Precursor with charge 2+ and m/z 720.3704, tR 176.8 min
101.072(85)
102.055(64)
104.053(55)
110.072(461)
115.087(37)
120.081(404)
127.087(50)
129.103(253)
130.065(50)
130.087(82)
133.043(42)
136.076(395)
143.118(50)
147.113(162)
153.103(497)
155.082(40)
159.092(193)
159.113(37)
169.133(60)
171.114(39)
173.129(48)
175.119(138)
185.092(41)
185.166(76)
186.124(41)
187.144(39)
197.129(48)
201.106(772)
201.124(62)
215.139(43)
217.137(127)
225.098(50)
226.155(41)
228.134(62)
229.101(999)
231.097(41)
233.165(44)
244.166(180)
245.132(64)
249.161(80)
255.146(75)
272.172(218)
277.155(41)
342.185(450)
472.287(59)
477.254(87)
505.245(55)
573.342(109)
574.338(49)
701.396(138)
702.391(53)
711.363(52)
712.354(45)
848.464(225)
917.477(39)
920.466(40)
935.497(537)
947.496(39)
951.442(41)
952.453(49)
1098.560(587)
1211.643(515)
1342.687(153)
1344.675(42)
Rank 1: PMLYSFQTSLPR, confident
Formula: C66H102N16O18S
Monoisotopic mass: 1438.7279 Da
Mass error: -1.1 ppm
Intensity explained: 67%
Cleavages seen: 10 of 11
Protein match: Carnitine O-palmitoyltransferase 1, liver isoform (CPT1A, P50416)
Location: 162-173
Precursor neutral mass: 1438.726 Da
Residues whose order the peaks leave open: S9-L10
Ions assigned: 101.072 is imm Q | 104.053 is imm M | 120.081 is imm F | 136.076 is imm Y | 173.129 is internal SL-CO | 175.119 is y1 | 201.106 is a2 | 201.124 is internal SL | 217.137 is internal ML-CO | 229.101 is b2 | 245.132 is internal ML | 249.161 is internal LY-CO | 255.146 is y2-NH3 | 272.172 is y2 | 277.155 is internal LY | 342.185 is b3 | 472.287 is y4 | 477.254 is a4 | 505.245 is b4 | 573.342 is y5 | 701.396 is y6 | 711.363 is prec-H2O^2 | 848.464 is y7 | 917.477 is y8-H2O | 935.497 is y8 | 1098.560 is y9 | 1211.643 is y10 | 1342.687 is y11

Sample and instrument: Sample from Homo sapiens. Sample details: material: cells; extract: HLA class I bound peptides (immunoprecipitation); fraction: SCX fraction 3. Ions fragmented via HCD.